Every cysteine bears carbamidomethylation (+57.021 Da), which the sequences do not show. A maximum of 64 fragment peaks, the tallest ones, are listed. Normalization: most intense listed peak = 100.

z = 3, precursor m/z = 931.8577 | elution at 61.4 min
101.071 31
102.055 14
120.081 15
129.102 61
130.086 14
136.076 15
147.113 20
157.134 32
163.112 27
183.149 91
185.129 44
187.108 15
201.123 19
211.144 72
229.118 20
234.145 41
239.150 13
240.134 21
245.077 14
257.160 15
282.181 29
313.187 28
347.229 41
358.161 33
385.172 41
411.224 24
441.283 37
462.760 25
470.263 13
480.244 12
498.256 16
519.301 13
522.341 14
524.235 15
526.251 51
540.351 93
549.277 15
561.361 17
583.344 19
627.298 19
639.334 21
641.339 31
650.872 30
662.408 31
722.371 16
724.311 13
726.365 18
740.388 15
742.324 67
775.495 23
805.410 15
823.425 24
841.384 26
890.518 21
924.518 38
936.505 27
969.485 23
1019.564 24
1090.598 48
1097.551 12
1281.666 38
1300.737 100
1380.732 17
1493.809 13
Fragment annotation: 147.113 [y1], 234.145 [y2], 347.229 [y3], 561.361 [y5], 662.408 [y6], 775.495 [y7], 890.518 [y8], 1019.564 [y9], 1090.598 [y10], 1300.737 [y12], 650.872 [y12²⁺], 185.129 [b2], 313.187 [b3], 441.283 [b4], 540.351 [b5], 924.518 [b9], 462.760 [b9²⁺], 519.301 [b10²⁺], 1281.666 [b12], 641.339 [b12²⁺], 1380.732 [b13], 1493.809 [b14], 129.102 [y1-H2O], 130.086 [y1-NH3], 522.341 [b5-H2O], 157.134 [a2], 183.149 [int(LP-CO)], 201.123 [int(LS)], 211.144 [int(LP)], 229.118 [int(DL)], 245.077 [int(ED)], 257.160 [int(QK)], 282.181 [int(PLA)], 358.161 [int(DLE)], 385.172 [int(PTAD)], 411.224 [int(PLAE)], 498.256 [int(PTADL)], 526.251 [int(PLAED)], 627.298 [int(PTADLE)], 639.334 [int(PLAEDI)], 101.071 [Imm-Q], 102.055 [Imm-E]
Putative peptide: LAQKVPTADLEDVLPLAEDITTILSK
Confidence: 99%
Modified residues: none; Monoisotopic mass: 2792.5423 Da; Mass error: +3.2 ppm; Share of listed intensity explained: 76%; Bond coverage: 18 of 25; Organism: Equus caballus; Observed mass: 2792.551 Da; Residues the ladder does not order: L1-A2, P6-D9, E11-D12, P15-L16, T22-I23

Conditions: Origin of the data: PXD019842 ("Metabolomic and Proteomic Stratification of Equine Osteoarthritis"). Sample from Equus caballus. Experimental condition: material: synovial fluid; extract: native (no depletion). Proteolysis was carried out with trypsin. Mass spectrometer used: Q Exactive.